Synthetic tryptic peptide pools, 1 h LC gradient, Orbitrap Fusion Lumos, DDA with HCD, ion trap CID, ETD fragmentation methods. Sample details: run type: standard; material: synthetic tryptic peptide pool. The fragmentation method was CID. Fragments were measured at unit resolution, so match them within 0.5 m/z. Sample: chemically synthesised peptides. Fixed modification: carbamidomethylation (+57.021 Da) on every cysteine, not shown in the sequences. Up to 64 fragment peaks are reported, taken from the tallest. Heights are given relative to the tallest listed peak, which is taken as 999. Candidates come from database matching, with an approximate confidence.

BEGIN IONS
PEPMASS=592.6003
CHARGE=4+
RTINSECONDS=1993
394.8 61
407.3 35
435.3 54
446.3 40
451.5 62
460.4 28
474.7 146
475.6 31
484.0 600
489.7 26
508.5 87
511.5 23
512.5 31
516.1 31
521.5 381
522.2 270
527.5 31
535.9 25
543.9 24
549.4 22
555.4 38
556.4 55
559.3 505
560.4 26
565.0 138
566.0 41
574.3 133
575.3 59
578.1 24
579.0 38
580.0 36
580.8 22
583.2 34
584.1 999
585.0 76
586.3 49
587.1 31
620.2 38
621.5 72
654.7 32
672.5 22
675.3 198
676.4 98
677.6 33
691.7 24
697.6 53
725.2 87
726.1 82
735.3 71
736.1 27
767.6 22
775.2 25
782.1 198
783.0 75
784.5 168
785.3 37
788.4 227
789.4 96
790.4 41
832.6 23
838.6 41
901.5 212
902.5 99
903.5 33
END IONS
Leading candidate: QPLLPHKKGEQPLLLTNAELK (confidence 99%)
Mods: none | Molecular formula: C108H183N29O30 | Theoretical neutral mass: 2366.3686 Da | Precursor mass error: +1.5 ppm | Bonds covered: 7 of 20 | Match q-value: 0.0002 | Residues the ladder does not order: Q1-P5, H6-E10, Q11-L13, A18-K21
Matched peaks: y4 = 460.4 | y5 = 574.3 | y6 = 675.3 | y7 = 788.4 | y8 = 901.5 | b5 = 549.4 | b10++ = 565.0 | y5 isotope = 575.3 | y6 isotope = 676.4 | y7 isotope = 789.4 | y8 isotope = 902.5